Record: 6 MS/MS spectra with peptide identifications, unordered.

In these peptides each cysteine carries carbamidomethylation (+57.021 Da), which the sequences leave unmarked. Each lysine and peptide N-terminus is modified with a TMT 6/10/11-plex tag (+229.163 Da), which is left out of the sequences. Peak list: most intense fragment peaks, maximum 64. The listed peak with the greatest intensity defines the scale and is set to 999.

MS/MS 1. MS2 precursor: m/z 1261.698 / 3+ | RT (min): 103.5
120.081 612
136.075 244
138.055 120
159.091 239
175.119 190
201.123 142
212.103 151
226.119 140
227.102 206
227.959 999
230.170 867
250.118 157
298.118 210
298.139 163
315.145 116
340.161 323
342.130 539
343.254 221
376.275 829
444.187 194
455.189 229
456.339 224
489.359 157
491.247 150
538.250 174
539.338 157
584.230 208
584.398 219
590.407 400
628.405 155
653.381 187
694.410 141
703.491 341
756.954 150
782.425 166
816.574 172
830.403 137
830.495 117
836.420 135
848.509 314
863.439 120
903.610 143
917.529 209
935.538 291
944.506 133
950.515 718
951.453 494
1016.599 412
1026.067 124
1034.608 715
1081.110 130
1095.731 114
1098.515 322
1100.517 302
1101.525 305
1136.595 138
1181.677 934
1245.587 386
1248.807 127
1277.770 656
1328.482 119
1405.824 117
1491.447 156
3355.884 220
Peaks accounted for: 376.28 (y1); 489.36 (y2); 590.41 (y3); 703.49 (y4); 816.57 (y5); 903.61 (y6); 1277.77 (y9); 1405.82 (y10); 343.25 (b1); 456.34 (b2); 584.40 (b3); 848.51 (b5); 935.54 (b6); 1034.61 (b7); 1181.68 (b8); 694.41 (y10-H2O++); 830.50 (b5-H2O); 917.53 (b6-H2O); 1016.60 (b7-H2O); 201.12 (internal-IS); 212.10 (internal-PN); 226.12 (internal-QP); 340.16 (internal-PNQ); 455.19 (internal-PNQD); 584.23 (internal-PNQDE); 120.08 (imm. F); 136.08 (imm. Y); 230.17 (whole tag)
Likeliest peptide: LIQTYSVFPNQDEISDVVVQPYNSILTLK at M+1
Certainty: 0.98
Calculated monoisotopic mass: 3781.0595 Da; Explained intensity: 53%; Observed mass: 3782.072 Da (M+1 peak)

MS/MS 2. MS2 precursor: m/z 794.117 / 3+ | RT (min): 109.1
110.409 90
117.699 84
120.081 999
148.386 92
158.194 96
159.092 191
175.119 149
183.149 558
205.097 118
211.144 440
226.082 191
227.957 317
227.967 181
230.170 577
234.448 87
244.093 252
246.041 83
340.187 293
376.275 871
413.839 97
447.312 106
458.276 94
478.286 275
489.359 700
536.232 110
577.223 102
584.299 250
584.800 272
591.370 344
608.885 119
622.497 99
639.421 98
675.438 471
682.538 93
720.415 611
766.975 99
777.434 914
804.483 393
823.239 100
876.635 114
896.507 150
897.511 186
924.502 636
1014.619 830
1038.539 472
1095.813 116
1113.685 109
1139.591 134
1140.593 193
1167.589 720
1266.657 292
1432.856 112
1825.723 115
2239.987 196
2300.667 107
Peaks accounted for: 376.28 (y1); 489.36 (y2); 675.44 (y3); 804.48 (y4); 1014.62 (y6); 1113.69 (y7); 478.29 (b2); 591.37 (b3); 720.42 (b4); 777.43 (b5); 924.50 (b6); 1038.54 (b7); 1167.59 (b8); 1266.66 (b9); 896.51 (a6); 1139.59 (a8); 183.15 (internal-PL-CO); 205.10 (internal-GF); 211.14 (internal-PL); 226.08 (internal-NE-H2O); 244.09 (internal-NE); 340.19 (internal-PLE); 120.08 (imm. F); 159.09 (imm. W); 230.17 (whole tag); 897.51 (a6 M+1); 1140.59 (a8 M+1)
Likeliest peptide: TFLEGFNEVVPLEWLK at M+1
Certainty: 0.99
Calculated monoisotopic mass: 2378.3292 Da; Explained intensity: 77%; Observed mass: 2379.329 Da (M+1 peak)

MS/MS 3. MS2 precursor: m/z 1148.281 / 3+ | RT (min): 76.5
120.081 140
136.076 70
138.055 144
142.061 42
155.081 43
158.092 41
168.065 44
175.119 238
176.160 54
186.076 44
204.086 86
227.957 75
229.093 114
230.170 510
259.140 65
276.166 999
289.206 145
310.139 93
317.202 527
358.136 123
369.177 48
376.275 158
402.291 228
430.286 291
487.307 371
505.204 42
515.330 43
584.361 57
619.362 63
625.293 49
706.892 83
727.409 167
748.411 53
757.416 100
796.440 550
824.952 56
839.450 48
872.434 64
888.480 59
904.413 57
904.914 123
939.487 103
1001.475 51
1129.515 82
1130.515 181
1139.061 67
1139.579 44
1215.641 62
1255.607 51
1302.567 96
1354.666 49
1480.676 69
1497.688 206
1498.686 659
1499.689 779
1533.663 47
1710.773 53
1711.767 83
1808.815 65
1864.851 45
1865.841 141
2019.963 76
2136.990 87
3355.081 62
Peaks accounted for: 175.12 (y1); 515.33 (y4); 727.41 (y6); 939.49 (y8); 706.89 (b8++); 757.42 (b9++); 888.48 (b11++); 158.09 (y1-NH3); 748.41 (b9-H2O++); 136.08 (imm. Y); 230.17 (whole tag)
Likeliest peptide: VKEEQPENTYVLTVEAVDPDPDQVIR at M+1
Certainty: 0.90
Calculated monoisotopic mass: 3440.8081 Da; Explained intensity: 16%; Observed mass: 3441.821 Da (M+1 peak)

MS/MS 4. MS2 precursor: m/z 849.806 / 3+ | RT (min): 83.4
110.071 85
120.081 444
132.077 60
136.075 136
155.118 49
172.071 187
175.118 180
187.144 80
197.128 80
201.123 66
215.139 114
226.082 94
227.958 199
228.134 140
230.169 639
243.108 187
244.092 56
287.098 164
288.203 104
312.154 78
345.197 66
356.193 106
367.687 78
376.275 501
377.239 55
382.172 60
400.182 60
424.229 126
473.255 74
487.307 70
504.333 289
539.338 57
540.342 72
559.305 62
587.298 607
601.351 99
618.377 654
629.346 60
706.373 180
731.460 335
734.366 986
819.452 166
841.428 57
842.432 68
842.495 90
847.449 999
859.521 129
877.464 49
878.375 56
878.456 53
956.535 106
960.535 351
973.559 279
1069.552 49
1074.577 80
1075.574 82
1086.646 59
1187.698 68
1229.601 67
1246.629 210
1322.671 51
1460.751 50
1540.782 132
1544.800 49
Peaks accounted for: 376.28 (y1); 504.33 (y2); 618.38 (y3); 731.46 (y4); 859.52 (y5); 973.56 (y6); 1086.65 (y7); 1187.70 (y8); 345.20 (b1); 473.26 (b3); 587.30 (b4); 734.37 (b5); 847.45 (b6); 960.54 (b7); 1074.58 (b8); 1246.63 (b10); 1460.75 (b12); 487.31 (y2-NH3); 601.35 (y3-NH3); 842.50 (y5-NH3); 956.54 (y6-NH3); 1229.60 (b10-NH3); 559.31 (a4); 706.37 (a5); 819.45 (a6); 172.07 (internal-GN); 187.14 (internal-LT-CO); 197.13 (internal-LT-H2O); 215.14 (internal-LT); 228.13 (internal-IN); 243.11 (internal-NQ); 287.10 (internal-NGD); 356.19 (internal-LNQ); 400.18 (internal-INGD); 120.08 (imm. F); 230.17 (whole tag); 1075.57 (b8 M+1)
Likeliest peptide: DAGNFLINGDLTLNQINQK at M+1
Certainty: 0.99
Calculated monoisotopic mass: 2545.3906 Da; Explained intensity: 80%; Observed mass: 2546.396 Da (M+1 peak)

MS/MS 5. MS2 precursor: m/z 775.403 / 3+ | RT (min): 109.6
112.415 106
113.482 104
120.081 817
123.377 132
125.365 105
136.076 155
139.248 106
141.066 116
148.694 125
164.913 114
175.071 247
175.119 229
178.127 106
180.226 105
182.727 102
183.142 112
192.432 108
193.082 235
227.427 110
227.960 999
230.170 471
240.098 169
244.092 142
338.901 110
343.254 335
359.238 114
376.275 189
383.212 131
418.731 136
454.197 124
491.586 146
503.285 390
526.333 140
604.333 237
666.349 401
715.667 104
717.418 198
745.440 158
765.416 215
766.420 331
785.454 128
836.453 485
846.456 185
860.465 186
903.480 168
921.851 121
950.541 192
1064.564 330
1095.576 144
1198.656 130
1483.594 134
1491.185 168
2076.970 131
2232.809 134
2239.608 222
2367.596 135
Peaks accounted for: 175.12 (y1); 745.44 (y7); 860.47 (y8); 343.25 (b1); 503.29 (b2); 604.33 (b3); 717.42 (b4); 846.46 (b5); 903.48 (b6); 230.17 (whole tag)
Likeliest peptide: ICTIEGTESEIDAALAMIR at M+2
Certainty: 0.98
Calculated monoisotopic mass: 2321.1810 Da; Explained intensity: 22%; Observed mass: 2323.187 Da (M+2 peak)

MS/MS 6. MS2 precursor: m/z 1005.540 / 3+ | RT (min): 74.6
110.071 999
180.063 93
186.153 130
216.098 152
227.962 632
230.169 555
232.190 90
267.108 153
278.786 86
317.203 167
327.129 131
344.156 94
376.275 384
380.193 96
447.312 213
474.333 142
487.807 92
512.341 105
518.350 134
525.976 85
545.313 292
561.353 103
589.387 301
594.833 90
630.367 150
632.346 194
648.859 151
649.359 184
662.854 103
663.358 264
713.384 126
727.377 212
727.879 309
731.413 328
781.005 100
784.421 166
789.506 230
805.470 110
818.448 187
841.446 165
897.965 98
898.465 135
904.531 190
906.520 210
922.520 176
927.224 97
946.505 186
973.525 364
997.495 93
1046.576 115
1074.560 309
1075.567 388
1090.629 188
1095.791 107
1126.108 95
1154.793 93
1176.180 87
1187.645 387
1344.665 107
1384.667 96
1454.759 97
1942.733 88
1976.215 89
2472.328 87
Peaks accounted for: 376.28 (y1); 447.31 (y2); 518.35 (y3); 589.39 (y4); 789.51 (y6); 904.53 (y7); 1090.63 (y9); 317.20 (b1); 545.31 (b3); 632.35 (b4); 731.41 (b5); 818.45 (b6); 946.51 (b7); 1074.56 (b8); 1187.65 (b9); 662.85 (b10++); 727.38 (b11++); 897.97 (b14++); 216.10 (internal-SQ); 267.11 (internal-HE); 344.16 (internal-SQQ); 380.19 (internal-LHE); 110.07 (imm. H); 230.17 (whole tag); 663.36 (b10++ M+1); 727.88 (b11++ M+1); 898.47 (b14++ M+1); 1075.57 (b8 M+1)
Likeliest peptide: SLDSVSQQLHEINNQSVDSLAAAK at M+2
Certainty: 0.95
Calculated monoisotopic mass: 3011.5929 Da; Explained intensity: 60%; Observed mass: 3013.598 Da (M+2 peak)

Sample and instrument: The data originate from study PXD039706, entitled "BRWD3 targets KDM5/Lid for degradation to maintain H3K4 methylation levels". In terms of species, the sample is from Drosophila melanogaster. Sample conditions: material: embryos; time: 18-24 h after egg laying; extract: anti-HA immunoprecipitation; mixed conditions: BRWD3-HA IP and Oregon-R control IP, 3 replicates each. Digestion: trypsin. MS2 spectra: HCD, acquired on Orbitrap Fusion.